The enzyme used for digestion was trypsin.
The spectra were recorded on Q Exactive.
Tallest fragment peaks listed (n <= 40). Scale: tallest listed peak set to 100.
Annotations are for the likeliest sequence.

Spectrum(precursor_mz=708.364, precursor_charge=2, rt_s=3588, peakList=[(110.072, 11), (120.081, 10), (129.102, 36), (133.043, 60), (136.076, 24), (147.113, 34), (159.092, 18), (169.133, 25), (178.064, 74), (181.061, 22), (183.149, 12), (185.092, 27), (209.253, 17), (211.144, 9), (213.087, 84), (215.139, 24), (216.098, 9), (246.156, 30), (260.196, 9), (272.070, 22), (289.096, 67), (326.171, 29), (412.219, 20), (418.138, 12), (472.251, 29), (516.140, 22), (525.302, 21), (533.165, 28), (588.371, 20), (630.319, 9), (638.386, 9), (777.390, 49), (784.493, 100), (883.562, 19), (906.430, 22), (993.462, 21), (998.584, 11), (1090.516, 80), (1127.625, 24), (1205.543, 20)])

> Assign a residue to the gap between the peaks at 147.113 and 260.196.
The gap is 113.083, which matches leucine or isoleucine (L/I), residue mass 113.084.

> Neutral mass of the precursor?
A neutral mass of 1414.713 Da follows from (m/z − 1.00728) × 2.

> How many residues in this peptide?
It has 12 residues.

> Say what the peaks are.
m/z 147.113: y1
m/z 260.196: y2
m/z 588.371: y5
m/z 784.493: y7
m/z 883.562: y8
m/z 998.584: y9
m/z 1127.625: y10
m/z 289.096: b2
m/z 418.138: b3
m/z 533.165: b4
m/z 129.102: y1-H2O
m/z 272.070: b2-NH3
m/z 516.140: b4-NH3
m/z 133.043: a1
m/z 412.219: int. PVSQ
m/z 525.302: int. PVSQI
m/z 638.386: int. PVSQII

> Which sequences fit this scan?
{"C[Carbamidomethyl]QEDVPVSQIIK": "99%"}
Another precursor seems to contribute: LPDPSEFGTPEAR/2 at m/z 708.35, with b2 211.144, y2 246.156, b3 326.171, y4 472.251, y6 630.319, y7 777.390, y8 906.430, y9 993.462, y10 1090.516, y11 1205.543